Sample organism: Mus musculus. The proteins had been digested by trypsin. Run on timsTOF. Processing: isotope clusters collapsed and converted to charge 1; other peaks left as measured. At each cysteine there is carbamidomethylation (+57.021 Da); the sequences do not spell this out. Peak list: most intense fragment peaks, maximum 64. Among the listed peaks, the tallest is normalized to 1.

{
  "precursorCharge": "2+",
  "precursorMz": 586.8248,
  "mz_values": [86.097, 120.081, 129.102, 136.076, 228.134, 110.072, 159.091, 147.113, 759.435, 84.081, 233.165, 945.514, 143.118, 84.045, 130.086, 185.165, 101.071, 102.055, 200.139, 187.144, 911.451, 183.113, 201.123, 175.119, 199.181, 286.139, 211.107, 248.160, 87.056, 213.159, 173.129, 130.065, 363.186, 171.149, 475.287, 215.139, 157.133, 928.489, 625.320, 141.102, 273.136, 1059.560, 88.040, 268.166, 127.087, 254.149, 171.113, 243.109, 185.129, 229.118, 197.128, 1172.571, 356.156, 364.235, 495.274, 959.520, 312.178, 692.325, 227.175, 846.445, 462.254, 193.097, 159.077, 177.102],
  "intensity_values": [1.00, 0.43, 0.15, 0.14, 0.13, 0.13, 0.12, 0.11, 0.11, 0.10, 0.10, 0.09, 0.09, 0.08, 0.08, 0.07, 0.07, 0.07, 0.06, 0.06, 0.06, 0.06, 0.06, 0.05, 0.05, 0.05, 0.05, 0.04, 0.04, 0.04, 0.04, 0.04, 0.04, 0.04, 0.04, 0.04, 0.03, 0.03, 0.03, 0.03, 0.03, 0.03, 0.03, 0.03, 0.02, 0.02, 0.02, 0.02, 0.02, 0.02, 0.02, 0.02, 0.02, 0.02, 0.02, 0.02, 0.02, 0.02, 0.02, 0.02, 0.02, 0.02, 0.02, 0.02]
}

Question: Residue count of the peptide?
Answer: Number of residues: 10.

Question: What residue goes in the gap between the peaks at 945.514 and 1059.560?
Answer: The gap comes to 114.046. The residue that fits is asparagine (N), residue mass 114.043.

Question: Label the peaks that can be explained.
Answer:
- 147.113: y1
- 248.160: y2
- 475.287: y4
- 759.435: y7
- 945.514: y8
- 1059.560: y9
- 228.134: b2
- 129.102: y1-H2O
- 130.086: y1-NH3
- 928.489: y8-NH3
- 211.107: b2-NH3
- 200.139: a2
- 187.144: internal-IT-CO
- 197.128: internal-IT-H2O
- 215.139: internal-IT
- 84.081: immonium K-NH3
- 86.097: immonium L/I
- 87.056: immonium N
- 159.091: immonium W

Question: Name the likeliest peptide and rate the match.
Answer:
1. INWGNINITK	0.99